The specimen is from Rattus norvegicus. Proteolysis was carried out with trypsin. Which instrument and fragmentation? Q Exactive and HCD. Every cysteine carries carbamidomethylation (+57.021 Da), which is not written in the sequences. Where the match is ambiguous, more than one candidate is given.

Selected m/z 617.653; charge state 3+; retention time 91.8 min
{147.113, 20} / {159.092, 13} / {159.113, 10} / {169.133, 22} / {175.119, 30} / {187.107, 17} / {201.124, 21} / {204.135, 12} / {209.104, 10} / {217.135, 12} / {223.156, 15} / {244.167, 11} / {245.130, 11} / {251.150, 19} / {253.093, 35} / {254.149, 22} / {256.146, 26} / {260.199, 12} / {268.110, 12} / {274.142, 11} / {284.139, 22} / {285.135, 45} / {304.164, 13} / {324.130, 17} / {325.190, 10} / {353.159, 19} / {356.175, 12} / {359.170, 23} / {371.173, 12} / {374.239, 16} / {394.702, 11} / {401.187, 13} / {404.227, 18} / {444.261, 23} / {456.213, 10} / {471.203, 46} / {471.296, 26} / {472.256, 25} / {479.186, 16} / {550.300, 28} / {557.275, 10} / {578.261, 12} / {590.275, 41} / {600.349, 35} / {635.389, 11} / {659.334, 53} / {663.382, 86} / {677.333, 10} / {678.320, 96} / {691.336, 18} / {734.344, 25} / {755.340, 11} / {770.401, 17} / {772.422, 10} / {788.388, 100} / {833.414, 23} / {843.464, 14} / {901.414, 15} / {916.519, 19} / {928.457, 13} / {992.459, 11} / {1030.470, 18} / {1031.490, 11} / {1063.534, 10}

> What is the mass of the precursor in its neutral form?
Multiplying (m/z − 1.00728) by 3 gives a neutral mass of 1849.937 Da.

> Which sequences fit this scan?
1. HLEGLLPVGM(+15.99)PTADTQR [99%]

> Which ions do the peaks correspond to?
175.119 = y1+ | 404.227 = y3+ | 691.336 = y6+ | 788.388 = y7+ | 394.702 = y7++ | 992.459 = y9+ | 251.150 = b2+ | 550.300 = b5+ | 663.382 = b6+ | 916.519 = b9+ | 223.156 = a2+ | 635.389 = a6+ | 254.149 = internal-PVG | 401.187 = internal-PVGM(+15.99)

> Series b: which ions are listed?
b2, b5, b6 and b9.

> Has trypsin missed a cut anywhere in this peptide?
None were missed.

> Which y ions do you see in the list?
y1, y3, y6, y7 and y9.

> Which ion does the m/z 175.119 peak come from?
mz=175.119; ion=y1+; description=the last residue (R), charge 1+